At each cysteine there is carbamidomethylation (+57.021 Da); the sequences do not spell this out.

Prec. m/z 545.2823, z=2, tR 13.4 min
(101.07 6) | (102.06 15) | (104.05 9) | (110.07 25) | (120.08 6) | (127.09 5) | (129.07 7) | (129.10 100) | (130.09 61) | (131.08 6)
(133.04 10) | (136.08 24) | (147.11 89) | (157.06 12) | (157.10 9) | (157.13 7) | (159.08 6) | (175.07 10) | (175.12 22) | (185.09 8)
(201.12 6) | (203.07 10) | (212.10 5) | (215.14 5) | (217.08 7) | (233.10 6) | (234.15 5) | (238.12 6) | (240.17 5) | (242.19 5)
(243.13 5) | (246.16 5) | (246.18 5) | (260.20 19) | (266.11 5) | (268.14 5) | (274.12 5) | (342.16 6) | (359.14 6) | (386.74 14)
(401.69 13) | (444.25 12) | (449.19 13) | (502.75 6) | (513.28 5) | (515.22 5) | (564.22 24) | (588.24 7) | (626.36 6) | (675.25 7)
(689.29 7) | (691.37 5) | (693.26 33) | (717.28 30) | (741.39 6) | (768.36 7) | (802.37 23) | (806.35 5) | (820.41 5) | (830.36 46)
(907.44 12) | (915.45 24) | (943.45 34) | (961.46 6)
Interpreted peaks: 147.11 is y1 +K, 260.20 is y2 +L, 386.74 is y6++, 444.25 is y7++ +D, 203.07 is b2 +SD, 588.24 is b5 +DNR, 717.28 is b6 +E, 359.14 is b6++, 830.36 is b7 +L, 943.45 is b8 +L, 129.10 is y1-H2O, 130.09 is y1-NH3, 242.19 is y2-H2O, 175.07 is a2, 689.29 is a6, 802.37 is a7, 915.45 is a8, 513.28 is int(NREL), 515.22 is int(DNRE), 102.06 is imm E
Candidate: SDDNRELLK (0.99)
Calculated monoisotopic mass: 1088.5462 Da
Error: +3.5 ppm
Bonds covered: 6 of 8
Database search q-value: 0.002
From protein: GRIP and coiled-coil domain-containing protein 2-like (LOC116301995, A0A6P8IJG5)
Measured neutral mass: 1088.550 Da
Order not shown by the fragments: S1-D2, N4-R5

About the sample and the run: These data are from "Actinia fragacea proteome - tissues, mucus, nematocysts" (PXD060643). Biological source: Actinia fragacea. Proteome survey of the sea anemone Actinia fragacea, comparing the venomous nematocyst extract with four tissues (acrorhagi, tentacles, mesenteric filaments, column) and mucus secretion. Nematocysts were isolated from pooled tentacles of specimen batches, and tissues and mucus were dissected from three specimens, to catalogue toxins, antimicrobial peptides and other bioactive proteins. Sample details: extract: SDT buffer protein extract, trypsin digest. Protease used: trypsin. The mass spectrometer used was Q Exactive HF, with HCD as the fragmentation method.